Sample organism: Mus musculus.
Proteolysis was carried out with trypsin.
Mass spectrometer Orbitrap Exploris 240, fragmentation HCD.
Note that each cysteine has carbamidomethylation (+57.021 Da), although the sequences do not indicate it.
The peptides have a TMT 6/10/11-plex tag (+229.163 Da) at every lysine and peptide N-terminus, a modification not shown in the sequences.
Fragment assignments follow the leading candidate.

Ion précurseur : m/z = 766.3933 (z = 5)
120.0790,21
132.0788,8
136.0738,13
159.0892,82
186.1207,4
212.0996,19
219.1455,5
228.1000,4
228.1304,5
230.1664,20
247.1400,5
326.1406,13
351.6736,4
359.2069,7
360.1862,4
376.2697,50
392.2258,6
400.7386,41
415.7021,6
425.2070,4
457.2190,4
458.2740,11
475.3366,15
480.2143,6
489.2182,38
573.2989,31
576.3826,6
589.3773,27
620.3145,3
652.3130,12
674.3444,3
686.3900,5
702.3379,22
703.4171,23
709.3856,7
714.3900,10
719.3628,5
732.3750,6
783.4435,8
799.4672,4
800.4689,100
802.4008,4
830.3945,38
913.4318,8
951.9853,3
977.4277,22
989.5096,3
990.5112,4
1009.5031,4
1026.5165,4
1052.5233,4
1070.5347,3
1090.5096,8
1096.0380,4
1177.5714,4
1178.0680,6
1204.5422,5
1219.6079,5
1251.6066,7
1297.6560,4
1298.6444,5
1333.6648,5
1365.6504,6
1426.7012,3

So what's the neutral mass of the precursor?
3826.930 Da, i.e. (m/z − 1.00728) × 5.

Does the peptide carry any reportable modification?
Yes, specifically oxidation on M6.

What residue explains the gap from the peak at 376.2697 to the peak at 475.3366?
Difference 99.0669, in line with valine (V) (residue mass 99.0684).

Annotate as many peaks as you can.
376.2697 (y1 +K); 475.3366 (y2 +V); 589.3773 (y3 +N); 703.4171 (y4 +N); 800.4689 (y5 +P); 400.7386 (y5++); 359.2069 (b1 +E); 458.2740 (b2 +V); 573.2989 (b3 +D); 702.3379 (b4 +E); 830.3945 (b5 +Q); 977.4277 (b6 +M[Oxidation]); 1090.5096 (b7 +L); 1204.5422 (b8 +N); 951.9853 (b12++); 1052.5233 (b14++ +NS); 1096.0380 (b15++ +S); 1177.5714 (b16++ +Y); 686.3900 (y4-NH3); 783.4435 (y5-NH3); 392.2258 (y5-NH3++); 913.4318 (b6-CH4SO); 1026.5165 (b7-CH4SO); 674.3444 (a4); 802.4008 (a5); 212.0996 (internal PN); 219.1455 (internal FV-CO); 228.1304 (internal LN); 247.1400 (internal FV); 326.1406 (internal PNN); 425.2070 (internal PNNV); 120.0790 (immonium F); 136.0738 (immonium Y); 159.0892 (immonium W); 230.1664 (whole tag); 1178.0680 (b16++ isotope)

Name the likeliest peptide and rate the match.
EVDEQM[Oxidation]LNVQNKNSSYFVEWIPNNVK
Match confidence: very strong

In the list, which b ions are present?
b1, b2, b3, b4, b5, b6, b7, b8, b12, b14, b15 and b16.

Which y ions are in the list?
y1, y2, y3, y4 and y5.

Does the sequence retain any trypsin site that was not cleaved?
Yes: after K12 (1 in all).